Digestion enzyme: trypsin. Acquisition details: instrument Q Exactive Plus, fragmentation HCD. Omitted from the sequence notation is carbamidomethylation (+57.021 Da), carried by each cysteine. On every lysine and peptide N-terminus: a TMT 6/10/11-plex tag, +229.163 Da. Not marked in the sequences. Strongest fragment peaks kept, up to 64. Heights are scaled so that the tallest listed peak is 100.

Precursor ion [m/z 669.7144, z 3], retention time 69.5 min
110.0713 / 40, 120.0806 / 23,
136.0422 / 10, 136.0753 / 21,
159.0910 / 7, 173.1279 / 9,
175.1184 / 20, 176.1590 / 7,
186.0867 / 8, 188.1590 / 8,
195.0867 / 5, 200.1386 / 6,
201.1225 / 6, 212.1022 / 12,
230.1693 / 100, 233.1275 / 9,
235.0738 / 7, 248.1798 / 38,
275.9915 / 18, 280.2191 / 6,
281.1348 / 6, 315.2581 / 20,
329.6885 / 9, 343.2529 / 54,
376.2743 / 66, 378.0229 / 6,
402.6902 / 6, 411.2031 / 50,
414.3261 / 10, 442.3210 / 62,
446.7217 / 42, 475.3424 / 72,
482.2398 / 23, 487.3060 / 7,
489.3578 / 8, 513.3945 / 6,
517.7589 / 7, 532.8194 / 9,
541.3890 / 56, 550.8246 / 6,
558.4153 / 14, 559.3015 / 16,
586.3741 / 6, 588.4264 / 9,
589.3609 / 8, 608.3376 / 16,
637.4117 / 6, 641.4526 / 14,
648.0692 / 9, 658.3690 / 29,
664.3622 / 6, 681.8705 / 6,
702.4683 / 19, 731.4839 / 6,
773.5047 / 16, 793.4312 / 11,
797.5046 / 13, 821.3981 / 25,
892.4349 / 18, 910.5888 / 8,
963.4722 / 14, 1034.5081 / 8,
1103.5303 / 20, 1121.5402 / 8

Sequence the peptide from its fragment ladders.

The uncharged mass of the precursor at m/z 669.7144 (3+) is 2006.121 Da.

y ions read from the C-terminal end; the starting point is water plus a proton (19.018):
y1 376.2743: +357.2565 = K(+229.16)
y2 475.3424: +99.0681 = V
y3 588.4264: +113.0840 = L/I
y4 702.4683: +114.0419 = N
y5 773.5047: +71.0364 = A
Beyond the last y ion, up to the whole peptide (MH+): 1233.62 = a gap, left open

In the b series, reading runs from the N-terminus and begins at a proton (1.007):
b ion 559.3015: +558.2942 = a gap, left open
b ion 658.3690: +99.0675 = V
b ion 821.3981: +163.0291 = M(+31.99)
b ion 892.4349: +71.0368 = A
b ion 963.4722: +71.0373 = A
b ion 1034.5081: +71.0359 = A
b ion 1121.5402: +87.0321 = S

b 1121.5402 plus y 773.5047 differs from the neutral mass plus two protons by 113.09 = L/I

That gives [gap 558.2942]VM[Dioxidation]AAASLANLVK; these steps do not settle the rest. L stands for leucine or isoleucine, which have the same mass.

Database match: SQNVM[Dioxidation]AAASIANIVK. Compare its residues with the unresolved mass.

- [TMT6plex]-SQN: calculated 558.296, observed 558.2942
Whole peptide: calculated 2006.124 Da, measured 2006.121.

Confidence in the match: good
Peak identities: 230.1693 whole tag | 376.2743 y1 | 475.3424 y2 | 559.3015 b3 | 588.4264 y3 | 658.3690 b4 | 702.4683 y4 | 773.5047 y5 | 821.3981 b5 | 892.4349 b6 | 963.4722 b7 | 1034.5081 b8 | 1103.5303 b9-H2O | 1121.5402 b9